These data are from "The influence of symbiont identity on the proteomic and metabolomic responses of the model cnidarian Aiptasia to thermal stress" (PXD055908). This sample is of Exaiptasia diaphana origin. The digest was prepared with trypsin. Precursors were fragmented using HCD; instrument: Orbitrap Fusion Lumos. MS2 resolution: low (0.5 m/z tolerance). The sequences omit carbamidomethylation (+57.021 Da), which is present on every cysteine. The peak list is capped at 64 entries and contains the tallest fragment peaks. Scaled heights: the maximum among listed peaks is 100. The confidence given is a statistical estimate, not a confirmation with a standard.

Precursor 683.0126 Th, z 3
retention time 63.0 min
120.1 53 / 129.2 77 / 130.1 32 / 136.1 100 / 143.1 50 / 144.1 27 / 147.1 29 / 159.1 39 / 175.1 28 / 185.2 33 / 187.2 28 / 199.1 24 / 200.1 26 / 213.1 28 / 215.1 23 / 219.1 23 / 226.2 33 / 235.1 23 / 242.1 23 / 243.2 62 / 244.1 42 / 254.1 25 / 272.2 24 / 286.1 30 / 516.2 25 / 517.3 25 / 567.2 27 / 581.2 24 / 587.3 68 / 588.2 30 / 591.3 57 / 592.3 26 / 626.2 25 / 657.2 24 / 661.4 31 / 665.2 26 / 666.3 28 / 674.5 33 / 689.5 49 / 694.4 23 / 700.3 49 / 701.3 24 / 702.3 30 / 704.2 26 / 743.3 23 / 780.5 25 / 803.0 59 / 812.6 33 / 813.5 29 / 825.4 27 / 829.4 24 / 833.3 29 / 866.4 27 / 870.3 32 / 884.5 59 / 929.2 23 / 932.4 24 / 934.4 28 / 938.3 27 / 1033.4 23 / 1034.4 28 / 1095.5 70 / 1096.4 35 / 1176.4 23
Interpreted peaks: y1 175.1, y4 516.2, y5 587.3, y6 700.3, b2 242.1, b5 626.2, b7 870.3, b8 1033.4, b8²⁺ 517.3, b11²⁺ 674.5, y2-NH3 272.2, b11-H2O²⁺ 665.2, Imm-Y 136.1, y5 iso1 588.2, y6 iso1 701.3
Top hit: LQERVDEYADQIANLNR (prob. 99%)
PTMs: none
Elemental formula: C86H139N27O31
Precursor error: +1.4 ppm
Backbone bonds with an ion: 8 of 16
Organism: Exaiptasia diaphana